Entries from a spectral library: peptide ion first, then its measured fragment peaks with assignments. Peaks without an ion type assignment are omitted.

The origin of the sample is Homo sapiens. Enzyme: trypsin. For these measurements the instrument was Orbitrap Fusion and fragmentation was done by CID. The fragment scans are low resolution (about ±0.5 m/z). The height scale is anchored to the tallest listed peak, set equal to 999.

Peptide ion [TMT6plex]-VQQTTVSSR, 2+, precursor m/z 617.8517
#1 609.00 (999) (parent-18^2)
#2 906.46 (381) (y(8))
#3 585.31 (226) (b(3))
#4 886.52 (187) (b(6))
#5 457.24 (178) (b(2))
#6 329.19 (172) (b(1))
#7 907.44 (151) (y(8) isotope)
#8 301.21 (123) (a(1))
#9 787.48 (117) (b(5))
#10 973.52 (113) (b(7))
#11 686.51 (109) (b(4))
#12 1060.69 (101) (b(8))
#13 887.46 (89) (b(6) isotope)
#14 1042.55 (82) (b(8)-18)
#15 778.33 (81) (y(7))
#16 889.43 (59) (y(8)-17)
#17 769.40 (55) (b(5)-18)
#18 974.62 (53) (b(7) isotope)
#19 349.19 (52) (y(3))
#20 868.45 (51) (b(6)-18)
#21 331.13 (47) (y(3)-18)
#22 788.44 (45) (b(5) isotope)
#23 549.25 (42) (y(5))
#24 687.53 (31) (b(4) isotope)
Confidence: secure, 99%

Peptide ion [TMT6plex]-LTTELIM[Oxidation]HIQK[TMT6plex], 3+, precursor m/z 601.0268
#1 504.37 (999) (y(2))
#2 592.61 (726) (b(8)^2)
#3 617.46 (538) (y(3))
#4 649.52 (515) (b(9)^2)
#5 376.32 (248) (y(1))
#6 505.38 (235) (y(2) isotope)
#7 787.51 (235) (b(5))
#8 1047.57 (219) (b(7))
#9 900.53 (215) (b(6))
#10 754.53 (209) (y(4))
#11 674.45 (174) (b(4))
#12 564.39 (147) (y(7)^2)
#13 713.54 (144) (b(10)^2)
#14 618.49 (122) (y(3) isotope)
#15 1048.59 (115) (b(7) isotope)
#16 675.51 (74) (b(4) isotope)
#17 755.48 (69) (y(4) isotope)
#18 788.59 (65) (b(5) isotope)
Confidence: secure, 99%

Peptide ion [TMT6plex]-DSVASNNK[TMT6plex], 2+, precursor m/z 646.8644
#1 638.35 (999) (parent-18^2)
#2 762.43 (515) (y(5))
#3 948.56 (480) (y(7))
#4 531.32 (407) (b(3))
#5 345.16 (392) (b(1))
#6 691.45 (359) (y(4))
#7 602.33 (267) (b(4))
#8 861.49 (252) (y(6))
#9 432.27 (241) (b(2))
#10 949.60 (195) (y(7) isotope)
#11 604.38 (161) (y(3))
#12 376.25 (155) (y(1))
#13 503.25 (145) (a(3))
#14 689.27 (144) (b(5))
#15 490.32 (138) (y(2))
#16 763.44 (137) (y(5) isotope)
#17 532.32 (98) (b(3) isotope)
#18 603.37 (91) (b(4) isotope)
#19 692.47 (86) (y(4) isotope)
#20 513.32 (71) (b(3)-18)
#21 917.48 (70) (b(7))
#22 404.19 (63) (a(2))
#23 491.23 (57) (y(2) isotope)
#24 803.37 (55) (b(6))
#25 930.51 (44) (y(7)-18)
#26 862.43 (44) (y(6) isotope)
#27 433.18 (36) (b(2) isotope)
#28 377.32 (31) (y(1) isotope)
Confidence: secure, 98%

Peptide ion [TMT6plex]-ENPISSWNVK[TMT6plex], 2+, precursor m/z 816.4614
#1 1159.70 (999) (y(8))
#2 473.26 (658) (b(2))
#3 376.21 (598) (y(1))
#4 949.55 (575) (y(6))
#5 807.37 (472) (parent-18^2)
#6 1256.72 (468) (b(9))
#7 1273.70 (440) (y(9))
#8 775.56 (420) (y(4))
#9 1274.68 (389) (y(9) isotope)
#10 683.45 (387) (b(4))
#11 1157.55 (327) (b(8))
#12 589.41 (319) (y(3))
#13 862.53 (312) (y(5))
#14 770.32 (278) (b(5))
#15 359.22 (277) (b(1))
#16 1160.70 (244) (y(8) isotope)
#17 475.39 (240) (y(2))
#18 570.38 (227) (b(3))
#19 331.20 (194) (a(1))
#20 655.43 (185) (a(4))
#21 950.40 (145) (y(6) isotope)
#22 839.46 (139) (b(6)-18)
#23 857.47 (137) (b(6))
#24 1043.55 (130) (b(7))
#25 1062.59 (128) (y(7))
#26 863.67 (123) (y(5) isotope)
#27 445.24 (119) (a(2))
#28 1158.58 (107) (b(8) isotope)
#29 1257.60 (101) (b(9) isotope)
#30 474.26 (91) (b(2) isotope)
#31 845.49 (84) (y(5)-17)
#32 931.49 (67) (y(6)-18)
#33 829.49 (67) (a(6))
#34 456.25 (60) (b(2)-17)
#35 377.24 (55) (y(1) isotope)
#36 858.44 (55) (b(6) isotope)
Confidence: secure, 99%